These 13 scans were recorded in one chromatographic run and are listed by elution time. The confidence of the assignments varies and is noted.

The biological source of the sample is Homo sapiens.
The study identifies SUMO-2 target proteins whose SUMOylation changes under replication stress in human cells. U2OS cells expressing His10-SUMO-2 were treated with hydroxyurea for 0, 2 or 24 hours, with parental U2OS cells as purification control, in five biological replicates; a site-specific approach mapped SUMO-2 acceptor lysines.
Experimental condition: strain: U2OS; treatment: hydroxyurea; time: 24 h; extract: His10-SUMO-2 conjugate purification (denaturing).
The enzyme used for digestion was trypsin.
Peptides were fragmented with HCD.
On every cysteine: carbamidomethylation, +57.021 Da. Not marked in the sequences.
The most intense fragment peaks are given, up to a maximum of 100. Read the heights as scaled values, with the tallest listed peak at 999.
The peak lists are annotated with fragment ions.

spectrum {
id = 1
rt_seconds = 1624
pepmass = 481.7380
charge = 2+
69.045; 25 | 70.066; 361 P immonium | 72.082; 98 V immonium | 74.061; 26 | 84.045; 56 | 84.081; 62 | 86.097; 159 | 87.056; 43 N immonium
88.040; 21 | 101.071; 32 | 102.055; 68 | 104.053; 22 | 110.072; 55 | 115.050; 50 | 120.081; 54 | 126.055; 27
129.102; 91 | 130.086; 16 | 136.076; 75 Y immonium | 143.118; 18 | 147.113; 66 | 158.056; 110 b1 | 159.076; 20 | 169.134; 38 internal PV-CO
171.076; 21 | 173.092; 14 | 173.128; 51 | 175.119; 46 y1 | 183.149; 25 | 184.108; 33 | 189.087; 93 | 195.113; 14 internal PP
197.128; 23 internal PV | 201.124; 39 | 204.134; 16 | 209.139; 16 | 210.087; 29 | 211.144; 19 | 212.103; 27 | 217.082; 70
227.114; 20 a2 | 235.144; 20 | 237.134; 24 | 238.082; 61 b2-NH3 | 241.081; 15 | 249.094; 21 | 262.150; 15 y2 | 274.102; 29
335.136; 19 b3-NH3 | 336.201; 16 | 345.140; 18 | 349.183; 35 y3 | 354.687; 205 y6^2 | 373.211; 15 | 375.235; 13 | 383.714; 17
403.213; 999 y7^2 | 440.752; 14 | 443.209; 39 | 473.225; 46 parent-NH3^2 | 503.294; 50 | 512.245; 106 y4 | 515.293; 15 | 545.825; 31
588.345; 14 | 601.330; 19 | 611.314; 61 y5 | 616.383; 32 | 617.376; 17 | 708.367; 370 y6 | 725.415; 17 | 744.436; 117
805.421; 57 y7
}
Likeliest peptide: [+43.0058]-NPPVYSSR
P(correct): 0.99
From protein: MAX gene-associated protein (MGA, Q8IWI9)

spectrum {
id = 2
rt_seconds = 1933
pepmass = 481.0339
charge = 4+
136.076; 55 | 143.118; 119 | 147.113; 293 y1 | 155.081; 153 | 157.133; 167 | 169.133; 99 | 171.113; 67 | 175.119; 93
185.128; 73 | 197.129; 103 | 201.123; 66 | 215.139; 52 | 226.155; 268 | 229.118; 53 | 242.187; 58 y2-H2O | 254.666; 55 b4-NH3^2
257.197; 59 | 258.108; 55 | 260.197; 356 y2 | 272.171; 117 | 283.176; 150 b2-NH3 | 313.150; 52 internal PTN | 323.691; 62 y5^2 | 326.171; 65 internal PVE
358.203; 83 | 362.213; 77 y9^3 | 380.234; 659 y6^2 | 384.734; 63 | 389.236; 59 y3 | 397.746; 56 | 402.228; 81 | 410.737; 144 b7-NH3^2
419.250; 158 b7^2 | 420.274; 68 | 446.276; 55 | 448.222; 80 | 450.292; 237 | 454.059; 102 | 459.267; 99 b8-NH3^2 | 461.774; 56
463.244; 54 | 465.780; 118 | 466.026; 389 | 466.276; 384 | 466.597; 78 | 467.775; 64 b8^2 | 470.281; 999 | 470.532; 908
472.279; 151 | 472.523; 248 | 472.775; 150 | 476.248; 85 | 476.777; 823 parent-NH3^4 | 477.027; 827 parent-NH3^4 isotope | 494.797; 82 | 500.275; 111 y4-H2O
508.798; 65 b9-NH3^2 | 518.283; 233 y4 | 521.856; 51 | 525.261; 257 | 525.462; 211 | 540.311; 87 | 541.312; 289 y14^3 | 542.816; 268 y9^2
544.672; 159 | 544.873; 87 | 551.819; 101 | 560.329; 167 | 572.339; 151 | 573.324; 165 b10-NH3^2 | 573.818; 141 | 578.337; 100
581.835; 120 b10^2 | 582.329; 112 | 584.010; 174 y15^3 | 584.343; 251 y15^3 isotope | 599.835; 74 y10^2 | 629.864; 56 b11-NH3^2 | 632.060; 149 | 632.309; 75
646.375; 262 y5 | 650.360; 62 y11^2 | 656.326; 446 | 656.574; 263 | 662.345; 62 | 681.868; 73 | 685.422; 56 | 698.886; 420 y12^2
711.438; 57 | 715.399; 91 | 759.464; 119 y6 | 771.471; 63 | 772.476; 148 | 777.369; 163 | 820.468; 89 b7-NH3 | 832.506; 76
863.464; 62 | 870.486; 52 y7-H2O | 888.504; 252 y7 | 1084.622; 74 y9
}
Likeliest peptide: [+43.0058]-KKPKPTNPVEIKEELK
P(correct): 0.99
From protein: MYND-type zinc finger-containing chromatin reader ZMYND8 (ZMYND8, Q9ULU4)

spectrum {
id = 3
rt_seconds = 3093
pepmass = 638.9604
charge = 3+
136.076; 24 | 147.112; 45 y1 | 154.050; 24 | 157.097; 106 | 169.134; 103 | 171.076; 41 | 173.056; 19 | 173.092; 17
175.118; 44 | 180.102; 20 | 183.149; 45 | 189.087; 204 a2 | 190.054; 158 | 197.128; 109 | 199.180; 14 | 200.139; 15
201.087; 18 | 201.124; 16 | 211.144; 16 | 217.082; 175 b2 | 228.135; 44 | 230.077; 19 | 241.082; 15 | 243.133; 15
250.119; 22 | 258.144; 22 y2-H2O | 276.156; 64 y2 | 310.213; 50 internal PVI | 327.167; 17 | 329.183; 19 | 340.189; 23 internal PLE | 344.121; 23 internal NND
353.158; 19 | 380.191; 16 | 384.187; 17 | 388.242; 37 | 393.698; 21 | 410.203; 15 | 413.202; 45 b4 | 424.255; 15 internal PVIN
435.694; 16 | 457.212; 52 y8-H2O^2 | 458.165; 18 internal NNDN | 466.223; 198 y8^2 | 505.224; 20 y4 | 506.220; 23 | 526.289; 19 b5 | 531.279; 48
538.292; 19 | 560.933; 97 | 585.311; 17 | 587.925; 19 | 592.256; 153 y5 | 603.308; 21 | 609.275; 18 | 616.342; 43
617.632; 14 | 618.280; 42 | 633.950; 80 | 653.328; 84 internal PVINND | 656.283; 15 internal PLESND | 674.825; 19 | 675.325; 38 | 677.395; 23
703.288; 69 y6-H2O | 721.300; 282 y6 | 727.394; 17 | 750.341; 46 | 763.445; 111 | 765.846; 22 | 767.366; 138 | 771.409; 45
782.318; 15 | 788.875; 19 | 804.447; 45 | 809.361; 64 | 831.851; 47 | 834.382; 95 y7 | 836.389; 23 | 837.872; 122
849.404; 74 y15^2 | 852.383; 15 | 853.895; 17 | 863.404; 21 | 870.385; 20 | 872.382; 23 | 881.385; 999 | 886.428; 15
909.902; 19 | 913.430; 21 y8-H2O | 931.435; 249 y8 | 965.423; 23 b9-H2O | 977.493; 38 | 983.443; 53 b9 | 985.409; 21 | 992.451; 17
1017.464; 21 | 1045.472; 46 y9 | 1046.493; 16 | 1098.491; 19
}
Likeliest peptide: SEPVINNDNPLESNDEK isolated at M+1
P(correct): 0.80
Next best: SEPVIN[+0.9840]NDNPLESNDEK, 0.05
From protein: Nuclear autoantigen Sp-100 (SP100, P23497)

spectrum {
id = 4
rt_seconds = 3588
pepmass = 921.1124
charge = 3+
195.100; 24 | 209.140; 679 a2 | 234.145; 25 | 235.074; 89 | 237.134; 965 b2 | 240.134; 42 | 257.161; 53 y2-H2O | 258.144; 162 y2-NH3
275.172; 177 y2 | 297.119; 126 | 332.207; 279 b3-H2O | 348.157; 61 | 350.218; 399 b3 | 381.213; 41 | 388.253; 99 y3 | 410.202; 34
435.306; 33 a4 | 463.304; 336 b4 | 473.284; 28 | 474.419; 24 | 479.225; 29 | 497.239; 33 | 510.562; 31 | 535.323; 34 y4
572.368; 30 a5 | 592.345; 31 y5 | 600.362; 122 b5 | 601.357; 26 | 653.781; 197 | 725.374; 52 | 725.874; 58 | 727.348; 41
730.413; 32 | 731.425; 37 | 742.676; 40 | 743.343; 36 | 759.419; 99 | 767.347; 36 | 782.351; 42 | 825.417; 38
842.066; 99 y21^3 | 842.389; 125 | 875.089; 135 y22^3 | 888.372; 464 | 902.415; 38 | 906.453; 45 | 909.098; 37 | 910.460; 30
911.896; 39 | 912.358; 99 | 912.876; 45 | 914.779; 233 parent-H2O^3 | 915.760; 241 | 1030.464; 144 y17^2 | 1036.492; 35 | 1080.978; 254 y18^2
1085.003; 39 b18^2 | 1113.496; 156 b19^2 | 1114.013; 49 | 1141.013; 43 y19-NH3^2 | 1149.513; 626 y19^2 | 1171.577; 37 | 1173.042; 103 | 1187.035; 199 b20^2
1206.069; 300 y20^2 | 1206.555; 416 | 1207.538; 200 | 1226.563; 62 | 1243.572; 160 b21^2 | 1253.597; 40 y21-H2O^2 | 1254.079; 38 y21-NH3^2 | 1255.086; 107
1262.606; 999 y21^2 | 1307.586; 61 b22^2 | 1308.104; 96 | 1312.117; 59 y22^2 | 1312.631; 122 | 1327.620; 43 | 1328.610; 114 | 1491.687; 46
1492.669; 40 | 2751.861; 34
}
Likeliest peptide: HVLIHTGERPFQCSQCSMGFIQK isolated at M+1
P(correct): 0.90
From protein: Zinc finger protein 281 (ZNF281, Q9Y2X9)

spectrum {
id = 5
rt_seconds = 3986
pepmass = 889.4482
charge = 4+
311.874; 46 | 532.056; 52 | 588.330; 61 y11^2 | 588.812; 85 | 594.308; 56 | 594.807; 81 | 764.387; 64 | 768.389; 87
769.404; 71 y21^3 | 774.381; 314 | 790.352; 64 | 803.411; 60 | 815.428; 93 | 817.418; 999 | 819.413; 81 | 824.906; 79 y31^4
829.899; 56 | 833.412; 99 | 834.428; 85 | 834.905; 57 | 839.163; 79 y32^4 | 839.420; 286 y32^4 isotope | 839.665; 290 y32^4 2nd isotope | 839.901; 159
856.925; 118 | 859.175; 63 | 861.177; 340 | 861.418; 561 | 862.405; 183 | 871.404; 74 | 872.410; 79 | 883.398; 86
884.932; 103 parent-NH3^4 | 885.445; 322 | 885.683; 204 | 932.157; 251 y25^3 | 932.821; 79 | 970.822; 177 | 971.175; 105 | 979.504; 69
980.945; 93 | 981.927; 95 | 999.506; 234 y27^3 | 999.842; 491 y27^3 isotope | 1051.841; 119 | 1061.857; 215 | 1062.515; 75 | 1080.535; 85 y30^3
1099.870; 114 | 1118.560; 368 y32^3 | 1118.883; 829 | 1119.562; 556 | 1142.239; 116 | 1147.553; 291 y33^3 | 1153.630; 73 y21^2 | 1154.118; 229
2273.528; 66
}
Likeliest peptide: LSGGGGESDGFFHPEGQPQRLPQPPEVGPQPARK isolated at M+1
P(correct): 0.60

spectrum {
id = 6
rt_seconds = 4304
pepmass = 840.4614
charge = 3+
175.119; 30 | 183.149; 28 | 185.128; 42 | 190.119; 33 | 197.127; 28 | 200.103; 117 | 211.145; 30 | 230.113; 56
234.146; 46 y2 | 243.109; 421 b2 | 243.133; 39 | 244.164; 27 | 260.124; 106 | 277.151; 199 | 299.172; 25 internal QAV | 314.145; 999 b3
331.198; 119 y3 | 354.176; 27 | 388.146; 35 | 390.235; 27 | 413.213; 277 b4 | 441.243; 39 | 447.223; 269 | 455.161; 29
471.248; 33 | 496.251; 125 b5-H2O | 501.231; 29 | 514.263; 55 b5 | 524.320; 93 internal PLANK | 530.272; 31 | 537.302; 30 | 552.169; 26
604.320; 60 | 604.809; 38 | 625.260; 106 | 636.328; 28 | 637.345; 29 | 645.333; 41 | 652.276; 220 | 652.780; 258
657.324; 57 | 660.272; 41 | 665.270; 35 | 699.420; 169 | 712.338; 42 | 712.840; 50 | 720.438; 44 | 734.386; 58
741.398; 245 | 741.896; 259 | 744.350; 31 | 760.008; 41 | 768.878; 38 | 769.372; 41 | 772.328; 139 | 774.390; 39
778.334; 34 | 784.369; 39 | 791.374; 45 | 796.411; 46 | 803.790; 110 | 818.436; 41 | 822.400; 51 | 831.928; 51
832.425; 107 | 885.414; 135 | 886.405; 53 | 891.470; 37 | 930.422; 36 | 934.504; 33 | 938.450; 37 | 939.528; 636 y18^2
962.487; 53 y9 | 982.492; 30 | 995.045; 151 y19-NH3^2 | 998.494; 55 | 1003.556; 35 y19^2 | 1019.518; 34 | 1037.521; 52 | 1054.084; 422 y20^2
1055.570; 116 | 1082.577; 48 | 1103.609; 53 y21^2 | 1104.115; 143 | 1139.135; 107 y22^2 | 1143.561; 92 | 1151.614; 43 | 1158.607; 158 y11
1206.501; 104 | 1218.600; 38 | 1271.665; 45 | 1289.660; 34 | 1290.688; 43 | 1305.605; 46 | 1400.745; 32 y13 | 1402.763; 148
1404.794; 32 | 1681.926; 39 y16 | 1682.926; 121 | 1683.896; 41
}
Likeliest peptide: [+43.0058]-AQAVTQPVPLANKPVPAQSTFPSK
P(correct): 0.90
From protein: YLP motif-containing protein 1 (YLPM1, P49750)

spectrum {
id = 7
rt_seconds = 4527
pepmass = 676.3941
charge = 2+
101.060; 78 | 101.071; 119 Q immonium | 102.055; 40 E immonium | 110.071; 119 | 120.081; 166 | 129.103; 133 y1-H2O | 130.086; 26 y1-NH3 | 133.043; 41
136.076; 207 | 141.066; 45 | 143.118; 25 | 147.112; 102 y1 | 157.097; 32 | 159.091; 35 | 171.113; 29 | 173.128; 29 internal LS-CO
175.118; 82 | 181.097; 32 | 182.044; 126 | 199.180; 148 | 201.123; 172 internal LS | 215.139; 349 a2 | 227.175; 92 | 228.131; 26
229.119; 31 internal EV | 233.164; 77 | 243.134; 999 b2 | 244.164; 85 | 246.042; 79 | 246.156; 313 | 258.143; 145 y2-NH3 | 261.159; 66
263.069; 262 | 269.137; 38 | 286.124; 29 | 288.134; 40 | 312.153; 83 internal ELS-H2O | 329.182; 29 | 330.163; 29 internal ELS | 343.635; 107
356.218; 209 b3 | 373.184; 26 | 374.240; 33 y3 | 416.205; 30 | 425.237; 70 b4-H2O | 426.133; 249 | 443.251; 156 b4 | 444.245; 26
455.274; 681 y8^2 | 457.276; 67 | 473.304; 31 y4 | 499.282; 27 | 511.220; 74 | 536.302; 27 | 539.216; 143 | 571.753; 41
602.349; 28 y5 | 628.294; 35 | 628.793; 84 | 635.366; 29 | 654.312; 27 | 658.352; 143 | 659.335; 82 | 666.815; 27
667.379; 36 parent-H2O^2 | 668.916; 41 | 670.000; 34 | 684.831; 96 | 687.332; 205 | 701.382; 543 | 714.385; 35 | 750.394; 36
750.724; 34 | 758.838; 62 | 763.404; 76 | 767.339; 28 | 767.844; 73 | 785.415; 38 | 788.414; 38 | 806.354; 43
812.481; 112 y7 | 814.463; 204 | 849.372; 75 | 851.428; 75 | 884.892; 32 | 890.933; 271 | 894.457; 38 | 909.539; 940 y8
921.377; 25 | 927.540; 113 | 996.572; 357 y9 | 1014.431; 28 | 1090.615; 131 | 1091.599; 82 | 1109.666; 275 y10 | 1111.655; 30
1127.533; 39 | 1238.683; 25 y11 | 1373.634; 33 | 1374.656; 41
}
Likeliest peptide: IELSPPIEVVQK
P(correct): 0.99
From protein: RE1-silencing transcription factor (REST, Q13127)

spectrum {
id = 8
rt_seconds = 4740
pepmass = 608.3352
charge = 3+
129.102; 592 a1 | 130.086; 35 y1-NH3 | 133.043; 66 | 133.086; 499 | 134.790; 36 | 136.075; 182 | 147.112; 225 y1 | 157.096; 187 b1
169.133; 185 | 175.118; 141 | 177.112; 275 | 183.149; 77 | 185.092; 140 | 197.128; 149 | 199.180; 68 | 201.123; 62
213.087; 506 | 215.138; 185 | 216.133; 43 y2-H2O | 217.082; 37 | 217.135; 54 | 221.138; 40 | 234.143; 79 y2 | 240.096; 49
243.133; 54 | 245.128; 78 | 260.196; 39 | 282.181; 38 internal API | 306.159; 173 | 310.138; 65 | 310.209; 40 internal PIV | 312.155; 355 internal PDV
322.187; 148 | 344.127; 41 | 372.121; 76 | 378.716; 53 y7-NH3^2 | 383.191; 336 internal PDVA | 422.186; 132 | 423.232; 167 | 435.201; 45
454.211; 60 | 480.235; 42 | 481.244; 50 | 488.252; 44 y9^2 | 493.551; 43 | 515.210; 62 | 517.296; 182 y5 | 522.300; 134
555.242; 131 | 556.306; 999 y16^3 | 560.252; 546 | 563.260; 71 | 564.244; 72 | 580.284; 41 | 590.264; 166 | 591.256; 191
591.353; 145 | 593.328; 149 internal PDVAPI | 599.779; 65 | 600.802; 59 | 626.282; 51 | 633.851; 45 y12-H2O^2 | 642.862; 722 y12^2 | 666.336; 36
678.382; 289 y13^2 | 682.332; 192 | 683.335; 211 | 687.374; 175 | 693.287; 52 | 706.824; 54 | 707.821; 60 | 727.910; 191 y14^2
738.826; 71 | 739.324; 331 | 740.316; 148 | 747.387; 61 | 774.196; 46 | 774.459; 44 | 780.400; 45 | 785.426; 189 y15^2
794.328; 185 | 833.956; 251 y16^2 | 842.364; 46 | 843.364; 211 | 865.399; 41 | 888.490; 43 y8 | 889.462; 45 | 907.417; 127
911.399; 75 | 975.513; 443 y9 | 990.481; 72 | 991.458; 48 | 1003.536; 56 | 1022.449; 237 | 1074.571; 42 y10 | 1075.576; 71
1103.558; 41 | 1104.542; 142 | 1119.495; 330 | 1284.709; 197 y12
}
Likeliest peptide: [+43.0058]-IPDVAPIVSDQKPSVSK
P(correct): 0.99
From protein: NK-tumor recognition protein (NKTR, P30414)

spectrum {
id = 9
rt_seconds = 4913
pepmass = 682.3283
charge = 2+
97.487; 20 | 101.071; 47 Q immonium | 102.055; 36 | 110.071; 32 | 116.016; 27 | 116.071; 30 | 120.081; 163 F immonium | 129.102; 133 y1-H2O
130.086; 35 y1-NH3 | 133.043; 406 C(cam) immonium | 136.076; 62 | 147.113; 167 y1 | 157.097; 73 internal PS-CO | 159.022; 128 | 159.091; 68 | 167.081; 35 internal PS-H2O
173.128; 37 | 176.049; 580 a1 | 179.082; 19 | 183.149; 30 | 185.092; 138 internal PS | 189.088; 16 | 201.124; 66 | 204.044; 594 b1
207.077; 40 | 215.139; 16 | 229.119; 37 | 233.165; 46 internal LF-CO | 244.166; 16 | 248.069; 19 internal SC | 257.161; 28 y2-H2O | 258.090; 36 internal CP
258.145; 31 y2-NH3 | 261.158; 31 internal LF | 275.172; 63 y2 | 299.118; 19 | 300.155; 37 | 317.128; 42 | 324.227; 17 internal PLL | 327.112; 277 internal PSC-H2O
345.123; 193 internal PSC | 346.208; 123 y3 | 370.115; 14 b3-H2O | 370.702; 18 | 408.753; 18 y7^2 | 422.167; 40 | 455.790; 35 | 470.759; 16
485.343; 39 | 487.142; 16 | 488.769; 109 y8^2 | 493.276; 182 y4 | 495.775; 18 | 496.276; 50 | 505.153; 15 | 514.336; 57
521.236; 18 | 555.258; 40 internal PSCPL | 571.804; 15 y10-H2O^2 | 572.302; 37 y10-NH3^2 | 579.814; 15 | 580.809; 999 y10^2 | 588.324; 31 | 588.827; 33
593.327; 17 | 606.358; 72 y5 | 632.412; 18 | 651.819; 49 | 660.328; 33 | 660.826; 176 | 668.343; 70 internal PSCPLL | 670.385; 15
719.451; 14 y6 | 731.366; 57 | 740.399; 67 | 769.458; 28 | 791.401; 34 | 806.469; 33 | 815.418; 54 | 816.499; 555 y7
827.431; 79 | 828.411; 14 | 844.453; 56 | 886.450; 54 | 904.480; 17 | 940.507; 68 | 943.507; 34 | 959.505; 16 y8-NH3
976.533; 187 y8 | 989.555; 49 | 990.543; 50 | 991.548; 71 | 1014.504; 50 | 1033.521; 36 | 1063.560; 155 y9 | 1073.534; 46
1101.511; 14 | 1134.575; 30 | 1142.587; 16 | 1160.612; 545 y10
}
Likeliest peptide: [+43.0058]-CPSCPLLFAQK
P(correct): 0.99
From protein: Zinc finger protein 687 (ZNF687, Q8N1G0)

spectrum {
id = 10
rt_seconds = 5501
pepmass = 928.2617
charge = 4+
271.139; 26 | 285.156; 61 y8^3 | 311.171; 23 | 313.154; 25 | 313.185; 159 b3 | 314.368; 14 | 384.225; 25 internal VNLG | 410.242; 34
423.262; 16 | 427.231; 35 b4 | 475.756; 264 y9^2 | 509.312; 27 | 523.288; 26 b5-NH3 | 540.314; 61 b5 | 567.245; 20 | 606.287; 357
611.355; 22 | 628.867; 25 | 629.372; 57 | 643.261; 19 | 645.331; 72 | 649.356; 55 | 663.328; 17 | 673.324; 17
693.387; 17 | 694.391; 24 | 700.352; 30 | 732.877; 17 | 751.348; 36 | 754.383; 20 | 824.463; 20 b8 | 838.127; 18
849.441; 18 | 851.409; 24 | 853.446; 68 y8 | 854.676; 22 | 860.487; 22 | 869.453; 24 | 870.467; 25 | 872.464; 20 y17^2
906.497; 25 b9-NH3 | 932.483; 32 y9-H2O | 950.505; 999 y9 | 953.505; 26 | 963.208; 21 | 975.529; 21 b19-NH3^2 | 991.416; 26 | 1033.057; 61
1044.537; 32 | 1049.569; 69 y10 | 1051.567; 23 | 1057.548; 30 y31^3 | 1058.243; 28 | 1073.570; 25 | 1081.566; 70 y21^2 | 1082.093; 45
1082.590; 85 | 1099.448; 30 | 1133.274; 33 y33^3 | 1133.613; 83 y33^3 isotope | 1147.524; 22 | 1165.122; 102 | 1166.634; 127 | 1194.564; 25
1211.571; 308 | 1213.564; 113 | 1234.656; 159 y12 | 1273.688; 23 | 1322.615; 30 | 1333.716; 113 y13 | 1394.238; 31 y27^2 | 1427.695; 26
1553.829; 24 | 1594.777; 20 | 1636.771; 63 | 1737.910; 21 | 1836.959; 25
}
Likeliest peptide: NVVNLGNLVIESKPAPGYTPN[+0.9840]VVVGQVPPGTNHISK
P(correct): 0.45
Next best: NVVNLGNLVIESKPAPGYTPNVVVGQVPPGTNHISK isolated at M+1, 0.45
From protein: E3 ubiquitin-protein ligase TRIM33 (TRIM33, Q9UPN9)

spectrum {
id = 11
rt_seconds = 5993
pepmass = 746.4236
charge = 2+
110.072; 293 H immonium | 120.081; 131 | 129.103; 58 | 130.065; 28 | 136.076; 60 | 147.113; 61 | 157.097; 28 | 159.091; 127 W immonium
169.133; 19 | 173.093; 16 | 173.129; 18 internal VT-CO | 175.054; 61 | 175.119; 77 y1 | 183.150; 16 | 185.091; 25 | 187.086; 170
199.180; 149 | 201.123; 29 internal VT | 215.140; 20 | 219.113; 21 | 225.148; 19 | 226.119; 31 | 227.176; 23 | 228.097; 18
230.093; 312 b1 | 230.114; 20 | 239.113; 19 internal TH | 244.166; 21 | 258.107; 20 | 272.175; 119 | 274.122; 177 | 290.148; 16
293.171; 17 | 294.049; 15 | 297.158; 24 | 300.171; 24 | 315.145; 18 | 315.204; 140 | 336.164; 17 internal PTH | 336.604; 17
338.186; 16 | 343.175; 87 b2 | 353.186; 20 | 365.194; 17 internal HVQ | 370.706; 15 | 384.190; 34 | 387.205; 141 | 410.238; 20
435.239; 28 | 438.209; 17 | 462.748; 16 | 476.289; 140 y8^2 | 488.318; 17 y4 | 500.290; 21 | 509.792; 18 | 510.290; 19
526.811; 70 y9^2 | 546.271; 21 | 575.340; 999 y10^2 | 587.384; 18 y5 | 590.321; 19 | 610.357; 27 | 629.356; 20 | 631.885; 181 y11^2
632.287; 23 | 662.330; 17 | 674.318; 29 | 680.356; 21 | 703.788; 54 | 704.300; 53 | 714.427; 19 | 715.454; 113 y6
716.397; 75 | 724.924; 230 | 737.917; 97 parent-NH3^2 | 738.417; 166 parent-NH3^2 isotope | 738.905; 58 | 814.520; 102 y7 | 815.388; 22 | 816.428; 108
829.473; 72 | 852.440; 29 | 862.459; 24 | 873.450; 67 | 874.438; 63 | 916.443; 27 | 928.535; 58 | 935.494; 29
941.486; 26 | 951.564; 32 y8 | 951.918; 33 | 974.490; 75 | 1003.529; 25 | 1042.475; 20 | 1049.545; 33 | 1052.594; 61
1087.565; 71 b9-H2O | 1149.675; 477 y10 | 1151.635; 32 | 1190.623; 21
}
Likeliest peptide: [+43.0058]-WLPTHVQVTVLR
P(correct): 0.99
From protein: Rab11 family-interacting protein 5 (RAB11FIP5, Q9BXF6)

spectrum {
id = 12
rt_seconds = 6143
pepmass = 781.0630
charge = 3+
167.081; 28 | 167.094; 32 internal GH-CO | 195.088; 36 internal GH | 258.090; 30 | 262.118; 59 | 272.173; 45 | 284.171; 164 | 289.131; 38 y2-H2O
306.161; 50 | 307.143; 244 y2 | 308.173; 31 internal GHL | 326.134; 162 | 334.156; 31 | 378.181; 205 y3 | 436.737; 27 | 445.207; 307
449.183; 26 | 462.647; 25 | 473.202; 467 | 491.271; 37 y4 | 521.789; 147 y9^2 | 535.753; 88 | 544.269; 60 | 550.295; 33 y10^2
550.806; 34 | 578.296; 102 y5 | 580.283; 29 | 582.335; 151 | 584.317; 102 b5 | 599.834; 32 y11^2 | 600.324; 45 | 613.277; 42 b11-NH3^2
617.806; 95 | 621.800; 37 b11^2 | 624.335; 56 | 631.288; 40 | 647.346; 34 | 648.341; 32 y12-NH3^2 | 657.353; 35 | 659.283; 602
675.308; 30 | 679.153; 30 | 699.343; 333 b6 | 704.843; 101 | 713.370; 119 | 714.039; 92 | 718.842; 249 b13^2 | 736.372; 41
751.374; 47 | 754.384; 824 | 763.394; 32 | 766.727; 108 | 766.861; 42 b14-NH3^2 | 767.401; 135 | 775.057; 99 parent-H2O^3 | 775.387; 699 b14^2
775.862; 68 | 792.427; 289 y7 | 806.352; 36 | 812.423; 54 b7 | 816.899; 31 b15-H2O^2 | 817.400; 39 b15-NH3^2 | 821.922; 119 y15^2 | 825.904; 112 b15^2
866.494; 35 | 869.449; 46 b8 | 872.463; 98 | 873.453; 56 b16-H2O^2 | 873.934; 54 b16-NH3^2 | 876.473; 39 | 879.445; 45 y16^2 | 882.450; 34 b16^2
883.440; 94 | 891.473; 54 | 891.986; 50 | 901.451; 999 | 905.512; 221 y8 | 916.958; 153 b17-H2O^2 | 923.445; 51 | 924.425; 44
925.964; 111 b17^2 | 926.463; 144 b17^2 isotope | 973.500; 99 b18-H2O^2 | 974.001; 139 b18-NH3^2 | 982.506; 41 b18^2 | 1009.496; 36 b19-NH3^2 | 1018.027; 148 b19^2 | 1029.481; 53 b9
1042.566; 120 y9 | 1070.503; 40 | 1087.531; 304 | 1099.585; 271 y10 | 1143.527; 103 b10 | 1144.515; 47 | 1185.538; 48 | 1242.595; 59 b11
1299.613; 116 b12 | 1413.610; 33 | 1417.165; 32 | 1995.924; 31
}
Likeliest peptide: [+43.0058]-GRDVLDLGCNVGHLTLSIACK
P(correct): 0.99
From protein: 7SK snRNA methylphosphate capping enzyme (MEPCE, Q7L2J0)

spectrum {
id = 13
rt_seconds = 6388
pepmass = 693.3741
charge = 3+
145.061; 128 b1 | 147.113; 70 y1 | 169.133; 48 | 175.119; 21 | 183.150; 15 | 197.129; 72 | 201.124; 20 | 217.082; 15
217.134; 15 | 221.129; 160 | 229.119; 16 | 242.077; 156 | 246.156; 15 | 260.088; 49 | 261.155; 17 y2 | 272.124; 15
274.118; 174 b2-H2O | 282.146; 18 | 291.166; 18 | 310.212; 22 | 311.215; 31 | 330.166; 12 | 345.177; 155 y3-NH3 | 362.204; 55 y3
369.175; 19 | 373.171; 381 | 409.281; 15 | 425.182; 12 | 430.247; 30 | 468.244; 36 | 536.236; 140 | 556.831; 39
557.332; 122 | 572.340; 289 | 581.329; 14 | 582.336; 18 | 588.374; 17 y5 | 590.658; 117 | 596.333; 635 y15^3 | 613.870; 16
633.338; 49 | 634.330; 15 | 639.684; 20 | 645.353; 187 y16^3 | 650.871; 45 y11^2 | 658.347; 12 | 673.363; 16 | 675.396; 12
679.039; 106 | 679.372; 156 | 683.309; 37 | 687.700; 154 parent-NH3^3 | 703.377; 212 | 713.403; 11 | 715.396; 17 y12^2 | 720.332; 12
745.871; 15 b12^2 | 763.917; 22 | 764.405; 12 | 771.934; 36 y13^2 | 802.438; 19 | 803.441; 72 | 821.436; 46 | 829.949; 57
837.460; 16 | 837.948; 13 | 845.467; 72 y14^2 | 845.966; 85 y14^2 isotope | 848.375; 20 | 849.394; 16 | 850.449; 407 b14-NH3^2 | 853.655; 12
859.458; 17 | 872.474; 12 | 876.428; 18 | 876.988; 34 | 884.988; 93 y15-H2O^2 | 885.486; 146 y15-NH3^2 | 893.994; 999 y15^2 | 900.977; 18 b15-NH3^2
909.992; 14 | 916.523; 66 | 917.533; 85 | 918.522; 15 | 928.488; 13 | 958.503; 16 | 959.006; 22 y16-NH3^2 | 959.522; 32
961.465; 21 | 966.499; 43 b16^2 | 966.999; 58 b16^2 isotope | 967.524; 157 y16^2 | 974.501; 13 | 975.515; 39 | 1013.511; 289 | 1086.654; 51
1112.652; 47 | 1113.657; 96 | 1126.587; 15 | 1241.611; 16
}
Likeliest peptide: [+43.0058]-TFPFLEGLRDRDLITNK
P(correct): 0.99
From protein: Nuclear autoantigen Sp-100 (SP100, P23497)